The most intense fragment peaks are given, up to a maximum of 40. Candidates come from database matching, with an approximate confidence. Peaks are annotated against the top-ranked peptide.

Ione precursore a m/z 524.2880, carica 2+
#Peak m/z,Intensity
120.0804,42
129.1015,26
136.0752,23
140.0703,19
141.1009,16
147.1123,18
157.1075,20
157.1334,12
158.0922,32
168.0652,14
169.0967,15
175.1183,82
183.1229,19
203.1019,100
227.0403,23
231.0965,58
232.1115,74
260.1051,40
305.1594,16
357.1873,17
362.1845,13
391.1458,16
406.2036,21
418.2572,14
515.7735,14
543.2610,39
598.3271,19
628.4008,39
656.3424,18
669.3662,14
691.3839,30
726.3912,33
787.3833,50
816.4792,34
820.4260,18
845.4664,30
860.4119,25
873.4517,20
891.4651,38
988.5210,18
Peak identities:
imm. F	120.08
y1-H2O	157.11
y1-NH3	158.09
y1	175.12
y2-NH3	305.16
b3	357.19
y3-NH3	362.18
precursor-NH3(2+)	515.77
b6	598.33
b7	669.37
y7	691.38
b8	726.39
y8	820.43
b9	873.45
y9	891.47
Likeliest peptide: RAEGAIAGFR (confidence 99%)
Modifications: none
Formula: C45H74N16O13
Mass error: -0.6 ppm
Share of listed intensity explained: 35%
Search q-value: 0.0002
From protein: Epiplakin (EPPK1, P58107)
Observed mass: 1046.561 Da
Stretches of unproven order: G4-I6

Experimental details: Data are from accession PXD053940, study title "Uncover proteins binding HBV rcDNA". Sample from Homo sapiens. Sample details: strain: HepG2-NTCP-K7; material: cell extract; time: 5 min; extract: streptavidin bead pull-down, urea elution. Proteolysis: trypsin. Fragmentation was carried out by HCD, with Orbitrap Exploris 480 as the instrument.